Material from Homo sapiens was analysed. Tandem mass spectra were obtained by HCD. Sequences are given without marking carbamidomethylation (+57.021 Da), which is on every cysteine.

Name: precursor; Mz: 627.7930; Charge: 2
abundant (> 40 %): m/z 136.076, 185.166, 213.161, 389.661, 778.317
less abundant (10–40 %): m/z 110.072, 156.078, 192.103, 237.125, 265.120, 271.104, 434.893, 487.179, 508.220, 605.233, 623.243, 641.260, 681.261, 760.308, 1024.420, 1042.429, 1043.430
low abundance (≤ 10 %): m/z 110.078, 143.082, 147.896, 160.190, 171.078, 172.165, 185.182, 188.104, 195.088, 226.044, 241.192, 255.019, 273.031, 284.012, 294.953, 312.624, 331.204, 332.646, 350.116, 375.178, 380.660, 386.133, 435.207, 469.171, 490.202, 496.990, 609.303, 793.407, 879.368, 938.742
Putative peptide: VLYTPGHTDDH (confidence 99%)
Elemental formula: C55H79N15O19 | Error: +3.0 ppm | Share of listed intensity explained: 73% | Cleavages seen: 9 of 10 | Protein: Endoribonuclease LACTB2 (LACTB2, Q53H82) | Residues: 139-149 | Species: Homo sapiens
Explained peaks: [(156.078, "y1"), (271.104, "y2"), (386.133, "y3"), (487.179, "y4"), (312.624, "y5²⁺"), (681.261, "y6"), (778.317, "y7"), (389.661, "y7²⁺"), (879.368, "y8"), (1042.429, "y9"), (213.161, "b2"), (469.171, "y4-H2O"), (760.308, "y7-H2O"), (380.660, "y7-H2O²⁺"), (1024.420, "y9-H2O"), (185.166, "a2"), (195.088, "int(GH)"), (237.125, "int(YT-CO)"), (265.120, "int(YT)"), (508.220, "int(PGHTD)"), (623.243, "int(PGHTDD)"), (110.072, "Imm-H"), (136.076, "Imm-Y")]